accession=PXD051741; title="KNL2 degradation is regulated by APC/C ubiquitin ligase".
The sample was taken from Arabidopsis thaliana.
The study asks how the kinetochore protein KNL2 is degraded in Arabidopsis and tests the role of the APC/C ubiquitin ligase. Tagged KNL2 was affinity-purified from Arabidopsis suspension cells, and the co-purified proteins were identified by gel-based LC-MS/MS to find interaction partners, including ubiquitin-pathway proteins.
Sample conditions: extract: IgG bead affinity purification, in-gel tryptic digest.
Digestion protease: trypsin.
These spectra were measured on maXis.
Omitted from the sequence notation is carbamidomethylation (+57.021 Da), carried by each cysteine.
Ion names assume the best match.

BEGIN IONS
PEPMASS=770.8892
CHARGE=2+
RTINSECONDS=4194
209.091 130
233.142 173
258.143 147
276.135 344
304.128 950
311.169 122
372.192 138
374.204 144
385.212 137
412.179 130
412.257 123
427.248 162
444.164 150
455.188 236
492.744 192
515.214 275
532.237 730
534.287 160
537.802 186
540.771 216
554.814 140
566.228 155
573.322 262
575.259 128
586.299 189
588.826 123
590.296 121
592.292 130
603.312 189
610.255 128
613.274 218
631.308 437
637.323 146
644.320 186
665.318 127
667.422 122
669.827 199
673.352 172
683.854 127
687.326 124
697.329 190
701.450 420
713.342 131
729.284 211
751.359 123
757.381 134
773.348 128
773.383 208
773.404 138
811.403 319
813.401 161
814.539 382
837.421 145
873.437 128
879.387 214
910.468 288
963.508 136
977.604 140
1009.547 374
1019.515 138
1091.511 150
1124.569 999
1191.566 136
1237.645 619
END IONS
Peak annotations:
| m/z | ion |
|---|---|
| 276.135 | a(2) |
| 304.128 | b(2) |
| 515.214 | b(4)-NH3 |
| 532.237 | b(4) |
| 566.228 | internal CEYI |
| 603.312 | a(5) |
| 631.308 | b(5) |
| 713.342 | b(6)-NH3 |
| 811.403 | y(6) |
| 910.468 | y(7) |
| 1009.547 | y(8) |
| 1124.569 | y(9) |
| 1237.645 | y(10) |
Possible identities:
#1 [+26.0157]-YNIDVVCEYIVK (outside chance, 35%)
#2 anything else (favoured, 65%)
Neutral mass: 1539.764 Da